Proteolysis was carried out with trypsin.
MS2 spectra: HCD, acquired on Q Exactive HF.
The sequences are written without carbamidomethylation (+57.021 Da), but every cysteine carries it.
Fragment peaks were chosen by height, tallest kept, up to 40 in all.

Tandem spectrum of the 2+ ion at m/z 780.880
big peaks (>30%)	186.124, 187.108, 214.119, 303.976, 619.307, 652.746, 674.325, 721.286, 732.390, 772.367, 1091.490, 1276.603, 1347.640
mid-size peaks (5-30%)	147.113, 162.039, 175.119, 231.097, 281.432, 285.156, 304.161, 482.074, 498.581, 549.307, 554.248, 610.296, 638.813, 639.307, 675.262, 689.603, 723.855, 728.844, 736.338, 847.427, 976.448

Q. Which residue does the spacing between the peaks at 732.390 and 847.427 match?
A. A difference of 115.037 is observed; it matches aspartate (D), residue mass 115.027.

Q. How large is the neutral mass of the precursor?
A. 1559.745 Da, calculated as (m/z − 1.00728) × 2.

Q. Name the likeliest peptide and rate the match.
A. NVAGKDEDLSVEER (0.99)

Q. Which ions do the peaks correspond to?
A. 175.119 [y1]; 304.161 [y2]; 619.307 [y5]; 732.390 [y6]; 847.427 [y7]; 976.448 [y8]; 1091.490 [y9]; 610.296 [y10++]; 1276.603 [y11]; 638.813 [y11++]; 1347.640 [y12]; 674.325 [y12++]; 723.855 [y13++]; 214.119 [b2]; 285.156 [b3]; 186.124 [a2]; 772.367 [p-NH3++]; 187.108 [int SV]

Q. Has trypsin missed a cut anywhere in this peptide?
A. 1, C-terminal to K5.

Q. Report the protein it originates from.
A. 14-3-3 protein epsilon (ywhae2, Q5CZQ1), residues 29 to 42.